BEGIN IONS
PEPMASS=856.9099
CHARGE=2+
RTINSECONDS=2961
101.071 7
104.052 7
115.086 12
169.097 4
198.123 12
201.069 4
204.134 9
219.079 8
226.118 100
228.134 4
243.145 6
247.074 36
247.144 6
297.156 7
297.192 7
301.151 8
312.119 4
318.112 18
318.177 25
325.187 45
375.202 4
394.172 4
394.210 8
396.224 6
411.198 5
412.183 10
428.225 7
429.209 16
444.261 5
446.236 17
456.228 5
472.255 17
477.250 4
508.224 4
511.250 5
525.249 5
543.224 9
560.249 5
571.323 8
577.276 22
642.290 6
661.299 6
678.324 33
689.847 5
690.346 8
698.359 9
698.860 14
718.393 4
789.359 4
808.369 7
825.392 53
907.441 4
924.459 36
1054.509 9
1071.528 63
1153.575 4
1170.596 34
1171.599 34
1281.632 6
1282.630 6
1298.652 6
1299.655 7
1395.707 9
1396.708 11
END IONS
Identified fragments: [(204.134, "y2"), (318.177, "y3"), (446.236, "y4"), (577.276, "y5"), (678.324, "y6"), (825.392, "y7"), (924.459, "y8"), (1071.528, "y9"), (1170.596, "y10"), (1298.652, "y11"), (1395.707, "y12"), (698.359, "y12 2+"), (247.074, "b2"), (318.112, "b3"), (543.224, "b5"), (642.290, "b6"), (789.359, "b7"), (301.151, "y3-NH3"), (428.225, "y4-H2O"), (429.209, "y4-NH3"), (560.249, "y5-NH3"), (661.299, "y6-NH3"), (808.369, "y7-NH3"), (907.441, "y8-NH3"), (1054.509, "y9-NH3"), (1153.575, "y10-NH3"), (1281.632, "y11-NH3"), (689.847, "y12-NH3 2+"), (219.079, "a2"), (169.097, "int AP"), (198.123, "int PQ-CO"), (226.118, "int PQ"), (228.134, "int QV"), (247.144, "int VF"), (297.156, "int APQ"), (325.187, "int PQV"), (375.202, "int QVF"), (394.210, "int FVF"), (396.224, "int APQV"), (412.183, "int DAPQ"), (472.255, "int PQVF"), (508.224, "int FTMQ"), (571.323, "int PQVFV"), (718.393, "int PQVFVF"), (101.071, "Q immonium"), (104.052, "M immonium"), (690.346, "y12-NH3 2+ 13C"), (698.860, "y12 2+ 13C"), (1171.599, "y10 13C"), (1282.630, "y11-NH3 13C"), (1299.655, "y11 13C"), (1396.708, "y12 13C")]
Potential peptides:
1) MDAPQVFVFTMQNGK	99%
PTMs: none
Chemical formula: C76H117N19O22S2
Calculated mass: 1711.8062 Da
Matched intensity: 93%
Bond coverage: 12 of 14
Neutral mass: 1711.805 Da
Order taken from the database: M1-D2, G14-K15

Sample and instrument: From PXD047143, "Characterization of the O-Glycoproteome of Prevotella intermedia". The sample material stems from Prevotella intermedia ATCC 25611 = DSM 20706. Recorded for this sample: strain: ATCC 25611. Protease: trypsin. Spectrometer: Orbitrap Fusion Lumos.